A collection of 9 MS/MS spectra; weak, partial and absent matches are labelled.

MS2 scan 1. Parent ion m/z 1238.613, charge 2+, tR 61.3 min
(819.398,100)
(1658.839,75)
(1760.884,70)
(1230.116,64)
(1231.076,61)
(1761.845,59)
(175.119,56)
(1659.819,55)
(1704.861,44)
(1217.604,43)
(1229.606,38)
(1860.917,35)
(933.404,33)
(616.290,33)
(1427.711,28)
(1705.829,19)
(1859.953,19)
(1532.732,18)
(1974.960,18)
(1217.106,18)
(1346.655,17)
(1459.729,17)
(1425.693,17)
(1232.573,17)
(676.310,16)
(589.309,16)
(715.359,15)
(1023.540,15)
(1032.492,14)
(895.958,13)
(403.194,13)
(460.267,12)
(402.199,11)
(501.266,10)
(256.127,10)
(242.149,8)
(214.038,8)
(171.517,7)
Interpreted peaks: {"175.119": "y1", "676.310": "y5", "933.404": "y7", "1032.492": "y8", "1232.573": "y10", "1346.655": "y11", "1459.729": "y12", "1760.884": "y15", "1859.953": "y16", "1974.960": "y17", "402.199": "b4", "501.266": "b5", "616.290": "b6", "715.359": "b7", "1229.606": "parent-NH3++", "1230.116": "parent-NH3++ isotope"}
Assignment: KGTDVDVGPFLNSLVQEGEWER picked at isotope +1
Chance of being right: 99%
Calculated monoisotopic mass: 2474.2078 Da; Explained intensity: 40%; Cleavages seen: 11 of 21; Order not fixed by the main ion series: K1-D4, G8-F10, S13-L14, Q16-E17, G18-E21

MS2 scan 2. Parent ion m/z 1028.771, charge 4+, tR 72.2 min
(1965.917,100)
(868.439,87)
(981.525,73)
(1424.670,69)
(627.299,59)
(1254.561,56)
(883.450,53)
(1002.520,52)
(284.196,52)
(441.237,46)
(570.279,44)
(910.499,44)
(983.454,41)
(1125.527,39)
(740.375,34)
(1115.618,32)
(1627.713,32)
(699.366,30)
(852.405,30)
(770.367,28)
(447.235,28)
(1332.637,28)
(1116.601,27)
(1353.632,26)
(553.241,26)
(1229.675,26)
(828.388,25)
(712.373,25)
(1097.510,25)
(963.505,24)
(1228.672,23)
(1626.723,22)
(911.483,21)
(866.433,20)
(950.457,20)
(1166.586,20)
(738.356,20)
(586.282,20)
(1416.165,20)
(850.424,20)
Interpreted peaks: {"447.235": "y3", "738.356": "y5", "852.405": "y6", "1125.527": "y8", "1254.561": "y9", "1353.632": "y10", "1424.670": "y11", "1626.723": "y13", "1965.917": "y16", "983.454": "y16++", "1332.637": "y23++", "284.196": "b2", "910.499": "b8", "1416.165": "y25-NH3++", "441.237": "PTLE internal", "570.279": "PTLEE internal", "586.282": "PTATSQ internal", "627.299": "PTLEEG internal", "1627.713": "y13 isotope"}
Assignment: [Carbamidomethyl]-IIPTLEEGLQLPSPTATSQLPLESDAVEC[Carbamidomethyl]LNYQHYK
Chance of being right: 35%
Alternative assignments: something unlisted - 65%

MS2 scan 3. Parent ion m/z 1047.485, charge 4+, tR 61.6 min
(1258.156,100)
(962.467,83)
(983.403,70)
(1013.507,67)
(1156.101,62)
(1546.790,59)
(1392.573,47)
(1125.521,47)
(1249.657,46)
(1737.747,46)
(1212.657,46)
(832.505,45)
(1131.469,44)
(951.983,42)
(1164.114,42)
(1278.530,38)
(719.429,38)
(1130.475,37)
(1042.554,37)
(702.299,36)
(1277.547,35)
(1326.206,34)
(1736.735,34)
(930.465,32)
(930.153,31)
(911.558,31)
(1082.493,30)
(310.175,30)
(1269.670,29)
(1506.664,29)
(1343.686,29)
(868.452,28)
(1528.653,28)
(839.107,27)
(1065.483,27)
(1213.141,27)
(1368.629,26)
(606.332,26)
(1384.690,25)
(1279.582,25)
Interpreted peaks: {"962.467": "y8", "1125.521": "y9", "1368.629": "y11", "1528.653": "y12", "1130.475": "y19++", "1082.493": "b9", "702.299": "b6-NH3"}
Assignment: QFSENIYEAFLVGKPSDC[Carbamidomethyl]TLASAQC[Carbamidomethyl]NEYSEEEELVK picked at isotope +2
Chance of being right: 60%
Alternative assignments: something unlisted - 40%

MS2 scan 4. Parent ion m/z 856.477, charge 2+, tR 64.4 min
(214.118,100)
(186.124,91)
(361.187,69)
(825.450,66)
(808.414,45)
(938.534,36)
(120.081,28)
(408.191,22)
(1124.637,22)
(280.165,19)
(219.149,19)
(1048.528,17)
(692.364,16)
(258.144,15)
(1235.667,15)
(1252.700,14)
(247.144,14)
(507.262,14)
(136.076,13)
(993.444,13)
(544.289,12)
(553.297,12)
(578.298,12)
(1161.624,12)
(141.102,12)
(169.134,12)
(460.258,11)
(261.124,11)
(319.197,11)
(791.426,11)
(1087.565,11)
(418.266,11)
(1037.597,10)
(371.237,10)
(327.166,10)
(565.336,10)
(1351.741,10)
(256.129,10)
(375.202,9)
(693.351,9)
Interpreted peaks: {"319.197": "y3", "418.266": "y4", "565.336": "y5", "825.450": "y7", "938.534": "y8", "1037.597": "y9", "1124.637": "y10", "1252.700": "y11", "214.118": "b2", "361.187": "b3", "460.258": "b4", "1235.667": "y11-NH3", "186.124": "a2", "219.149": "VF-CO internal", "247.144": "VF internal", "261.124": "PY internal", "375.202": "FVQ internal", "408.191": "PYF internal", "507.262": "PYFV internal", "578.298": "PYFVA internal", "120.081": "F immonium", "136.076": "Y immonium"}
Assignment: [Carbamidomethyl]-GVFVQSVLPYFVATK
Chance of being right: 70%
Alternative assignments: something unlisted - 30%

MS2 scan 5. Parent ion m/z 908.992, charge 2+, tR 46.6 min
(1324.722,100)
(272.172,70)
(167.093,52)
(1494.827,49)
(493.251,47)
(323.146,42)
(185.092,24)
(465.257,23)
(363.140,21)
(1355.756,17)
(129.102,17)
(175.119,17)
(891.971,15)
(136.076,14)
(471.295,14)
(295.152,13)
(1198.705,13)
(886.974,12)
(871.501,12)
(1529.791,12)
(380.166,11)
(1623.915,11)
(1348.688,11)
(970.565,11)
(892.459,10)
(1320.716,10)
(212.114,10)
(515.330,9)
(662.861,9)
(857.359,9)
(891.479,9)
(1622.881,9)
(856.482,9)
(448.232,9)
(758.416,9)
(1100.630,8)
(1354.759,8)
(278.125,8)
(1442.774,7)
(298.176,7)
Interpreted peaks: {"175.119": "y1", "515.330": "y4", "758.416": "y6", "871.501": "y7", "970.565": "y8", "1324.722": "y11", "662.861": "y11++", "1494.827": "y13", "1622.881": "y14", "323.146": "b2", "380.166": "b3", "493.251": "b4", "363.140": "b3-NH3", "167.093": "a1", "295.152": "a2", "465.257": "a4"}
Assignment: [Carbamidomethyl]-HQGLPQEVLNENLLR
Chance of being right: 45%
Alternative assignments: H[Carbamidomethyl]QGLPQEVLNENLLR - 45%

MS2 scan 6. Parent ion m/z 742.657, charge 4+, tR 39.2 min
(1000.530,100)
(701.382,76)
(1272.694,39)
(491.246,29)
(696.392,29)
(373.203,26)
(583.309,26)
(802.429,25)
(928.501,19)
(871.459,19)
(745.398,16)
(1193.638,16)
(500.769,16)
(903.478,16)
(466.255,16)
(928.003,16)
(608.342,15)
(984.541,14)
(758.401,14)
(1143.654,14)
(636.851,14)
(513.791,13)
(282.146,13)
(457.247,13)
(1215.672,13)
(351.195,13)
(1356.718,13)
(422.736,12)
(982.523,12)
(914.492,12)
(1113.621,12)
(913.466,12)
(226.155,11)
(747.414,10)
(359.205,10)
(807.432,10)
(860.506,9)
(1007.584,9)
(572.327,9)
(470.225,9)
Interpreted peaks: {"491.246": "y4", "701.382": "y6", "351.195": "y6++", "802.429": "y7", "903.478": "y8", "1000.530": "y9", "500.769": "y9++", "1113.621": "y10", "226.155": "b2", "608.342": "b5", "745.398": "b6", "373.203": "b6++", "422.736": "b7++", "466.255": "b8++", "1143.654": "b10", "572.327": "b10++", "1272.694": "b11", "636.851": "b11++", "871.459": "b15++", "928.003": "b16++", "984.541": "b17++", "982.523": "y9-H2O", "513.791": "b9-H2O++", "470.225": "EPKD internal", "583.309": "PKDEI internal", "696.392": "PKDEIL internal", "928.501": "b16++ isotope"}
Assignment: KPLPD[Carbamidomethyl]HVSIVEPKDEILPTTPISEQK
Chance of being right: 25%
Alternative assignments: KPLPDH[Carbamidomethyl]VSIVEPKDEILPTTPISEQK - 20%; [Carbamidomethyl]-KPLPDHVSIVEPKDEILPTTPISEQK - 10%; K[Carbamidomethyl]PLPDHVSIVEPKDEILPTTPISEQK - 10%; something unlisted - 35%

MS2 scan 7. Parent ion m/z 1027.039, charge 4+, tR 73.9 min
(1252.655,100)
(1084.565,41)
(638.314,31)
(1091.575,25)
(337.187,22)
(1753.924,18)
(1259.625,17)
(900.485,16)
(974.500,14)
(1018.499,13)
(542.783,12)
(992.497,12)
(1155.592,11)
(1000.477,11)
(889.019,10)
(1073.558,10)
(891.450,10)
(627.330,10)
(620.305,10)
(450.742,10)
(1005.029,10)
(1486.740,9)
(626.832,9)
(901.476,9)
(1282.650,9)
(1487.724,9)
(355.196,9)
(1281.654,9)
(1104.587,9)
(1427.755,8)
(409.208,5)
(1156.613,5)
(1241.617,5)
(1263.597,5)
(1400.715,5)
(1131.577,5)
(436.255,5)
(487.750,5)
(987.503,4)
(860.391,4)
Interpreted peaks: {"900.485": "y8", "450.742": "y8++", "987.503": "y9", "1084.565": "y10", "542.783": "y10++", "1155.592": "y11", "1252.655": "y12", "626.832": "y12++", "1486.740": "y14", "1753.924": "y17", "1018.499": "b10", "1131.577": "b11", "1259.625": "b12", "1000.477": "b10-H2O", "1241.617": "b12-H2O", "355.196": "PGVT internal", "409.208": "PPVD internal", "436.255": "LQPP internal", "638.314": "PPVDTQ internal", "627.330": "y12++ isotope"}
Assignment: LTLSSAC[Carbamidomethyl]DGLLQPPVDTQPGVTVPAVSFPAPSPVEESALR picked at isotope +2
Chance of being right: 90%
Calculated monoisotopic mass: 4102.0933 Da; Explained intensity: 63%; Cleavages seen: 10 of 39; Order not fixed by the main ion series: L1-L10, P13-V23, P24-V26, S27-F28, P33-R40

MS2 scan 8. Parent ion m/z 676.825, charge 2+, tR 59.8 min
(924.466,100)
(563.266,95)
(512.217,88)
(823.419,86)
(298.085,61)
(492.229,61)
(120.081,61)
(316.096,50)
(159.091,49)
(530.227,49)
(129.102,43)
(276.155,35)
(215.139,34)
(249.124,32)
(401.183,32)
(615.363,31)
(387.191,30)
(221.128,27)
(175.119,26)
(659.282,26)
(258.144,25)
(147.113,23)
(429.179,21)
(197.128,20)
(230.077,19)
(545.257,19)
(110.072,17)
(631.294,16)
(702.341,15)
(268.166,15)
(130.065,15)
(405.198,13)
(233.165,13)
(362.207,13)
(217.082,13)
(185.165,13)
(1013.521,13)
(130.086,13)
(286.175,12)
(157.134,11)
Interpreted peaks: {"147.113": "y1", "276.155": "y2", "405.198": "y3", "492.229": "y4", "563.266": "y5", "823.419": "y7", "924.466": "y8", "316.096": "b3", "429.179": "b4", "530.227": "b5", "129.102": "y1-H2O", "130.086": "y1-NH3", "258.144": "y2-H2O", "387.191": "y3-H2O", "545.257": "y5-H2O", "298.085": "b3-H2O", "512.217": "b5-H2O", "659.282": "b6-H2O", "401.183": "a4", "197.128": "LT-H2O internal", "215.139": "LT internal", "217.082": "SE internal", "221.128": "TF-CO internal", "249.124": "TF internal", "268.166": "TAL-H2O internal", "286.175": "TAL internal", "362.207": "LTF internal", "120.081": "F immonium"}
Assignment: C[Pyro-carbamidomethyl]TALTFIASEEK
Chance of being right: 70%
Alternative assignments: something unlisted - 30%

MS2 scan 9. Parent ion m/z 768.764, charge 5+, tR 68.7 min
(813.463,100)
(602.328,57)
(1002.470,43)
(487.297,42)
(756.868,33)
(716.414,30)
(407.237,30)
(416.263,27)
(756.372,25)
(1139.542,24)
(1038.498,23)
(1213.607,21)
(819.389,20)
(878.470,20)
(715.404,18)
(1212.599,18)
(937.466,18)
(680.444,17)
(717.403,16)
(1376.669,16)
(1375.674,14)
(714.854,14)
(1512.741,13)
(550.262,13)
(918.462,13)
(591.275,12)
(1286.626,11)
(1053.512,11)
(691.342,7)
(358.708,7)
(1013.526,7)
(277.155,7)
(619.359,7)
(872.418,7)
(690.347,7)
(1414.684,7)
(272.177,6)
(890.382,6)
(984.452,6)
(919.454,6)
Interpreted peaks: {"416.263": "y4", "487.297": "y5", "602.328": "y6", "715.404": "y7", "878.470": "y8", "1038.498": "y9", "1139.542": "y10", "1286.626": "y11", "1414.684": "y13", "756.372": "y14++", "277.155": "b2", "591.275": "b5", "690.347": "b6", "819.389": "b7", "918.462": "b8", "1002.470": "b9-NH3", "716.414": "y7 isotope", "756.868": "y14++ isotope"}
Assignment: IYEGQVEVTGDEYNVESIDGQPGAFTC[Carbamidomethyl]YLDAGLAR picked at isotope +3
Chance of being right: 85%
Alternative assignments: something unlisted - 15%
Calculated monoisotopic mass: 3835.7523 Da; Explained intensity: 54%; Cleavages seen: 15 of 34; Order not fixed by the main ion series: I1-Y2, E3-Q5, T9-Q21, G23-A24, G32-R35

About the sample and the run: Sample organism: Homo sapiens. Peptides were produced with trypsin as the protease. MS2 spectra: HCD, acquired on Q Exactive HF.